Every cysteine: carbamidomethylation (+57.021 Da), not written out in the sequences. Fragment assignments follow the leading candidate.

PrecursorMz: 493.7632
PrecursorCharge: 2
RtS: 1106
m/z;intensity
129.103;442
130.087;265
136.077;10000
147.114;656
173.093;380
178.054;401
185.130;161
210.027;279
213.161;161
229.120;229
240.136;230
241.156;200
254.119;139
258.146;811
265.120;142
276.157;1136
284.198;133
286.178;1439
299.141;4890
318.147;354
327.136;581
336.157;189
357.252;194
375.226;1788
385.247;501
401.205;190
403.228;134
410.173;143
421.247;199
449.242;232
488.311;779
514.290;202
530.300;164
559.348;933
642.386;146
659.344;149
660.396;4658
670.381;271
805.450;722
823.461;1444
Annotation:
147.114  y1
276.157  y2
375.226  y3
488.311  y4
559.348  y5
660.396  y6
823.461  y7
327.136  b2
129.103  y1-H2O
130.087  y1-NH3
258.146  y2-H2O
642.386  y6-H2O
805.450  y7-H2O
403.228  y7-H2O^2
410.173  b3-H2O
299.141  a2
173.093  TA internal
185.130  AI internal
213.161  IV internal
229.120  VE internal
265.120  YT internal
284.198  AIV internal
286.178  TAI internal
318.147  YTA-H2O internal
336.157  YTA internal
385.247  TAIV internal
449.242  YTAI internal
136.077  imm(Y)
Proposed peptide: YYTAIVEK
Probability: 99%
Also possible: none in contention
Matched intensity: 93%; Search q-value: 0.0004; Order not fixed by the main ion series: none

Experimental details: The sample was prepared from Candidatus Kuenenia stuttgartensis. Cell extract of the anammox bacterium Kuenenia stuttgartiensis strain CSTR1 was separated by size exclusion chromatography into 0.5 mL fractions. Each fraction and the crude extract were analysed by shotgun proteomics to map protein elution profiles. French press lysis, SEC (Superdex 200, 100 mM ammonium bicarbonate), GAPDH internal standard, DTT/IAA, trypsin digestion, C18 desalting, nano-LC-MS/MS on Orbitrap Fusion, 60 min gradient. Sample details: run type: fraction series; strain: CSTR1; material: cell extract; extract: size exclusion fraction F4 (0.5 mL); fraction: F4. Digestion enzyme: trypsin. Data were collected with HCD fragmentation on Orbitrap Fusion.